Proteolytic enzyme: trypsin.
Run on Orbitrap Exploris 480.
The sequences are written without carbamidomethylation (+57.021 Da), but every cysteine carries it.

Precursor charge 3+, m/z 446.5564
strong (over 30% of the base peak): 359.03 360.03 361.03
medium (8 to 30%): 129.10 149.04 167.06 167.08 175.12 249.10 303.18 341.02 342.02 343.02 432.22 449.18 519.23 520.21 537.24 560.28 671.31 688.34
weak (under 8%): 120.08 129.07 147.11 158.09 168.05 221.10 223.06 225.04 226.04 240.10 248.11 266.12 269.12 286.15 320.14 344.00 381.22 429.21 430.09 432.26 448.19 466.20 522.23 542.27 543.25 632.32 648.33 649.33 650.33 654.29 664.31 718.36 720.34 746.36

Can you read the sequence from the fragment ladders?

Since the precursor at m/z 446.5564 has charge 3+, its neutral mass is 1336.647 Da.

For the y series, read from the C-terminus and start from water plus a proton (19.018):
y1 175.12: +156.10 = R
y2 303.18: +128.06 = Q
y3 432.22: +129.04 = E
y4 560.28: +128.06 = Q
y5 688.34: +128.06 = Q
Last y -> MH+ (whole peptide): 649.31 = residues not identified by this step

b fragments, read from the N-terminus, starting with one proton (1.007):
b2 266.12: +265.11 = possibly H + Q (order not shown)
b4 466.20: +200.08 = possibly A + E (order not shown)
b5 537.24: +71.04 = A
b6 650.33: +113.09 = L/I

Partial sequence: <gap 265.11><gap 200.08>ALQQEQR. Each L may be isoleucine.

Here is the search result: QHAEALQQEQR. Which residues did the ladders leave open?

The gap of 265.11 is QH, calculated 265.117.
The gap of 200.08 is AE, calculated 200.080.
Calculated mass 1336.648 Da; observed 1336.647 Da.

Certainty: confident
Fragment assignments: 560.28 [y4], 175.12 [y1], 537.24 [b5], 303.18 [y2], 671.31 [y5-NH3], 520.21 [b5-NH3], 249.10 [b2-NH3], 519.23 [b5-H2O], 449.18 [b4-NH3], 432.22 [y3], 688.34 [y5], 448.19 [b4-H2O], 320.14 [b3-NH3], 543.25 [y4-NH3], 650.33 [b6], 248.11 [b2-H2O], 266.12 [b2], 466.20 [b4], 158.09 [y1-NH3], 286.15 [y2-NH3], 542.27 [y4-H2O], 632.32 [b6-H2O], 269.12 [b5^2]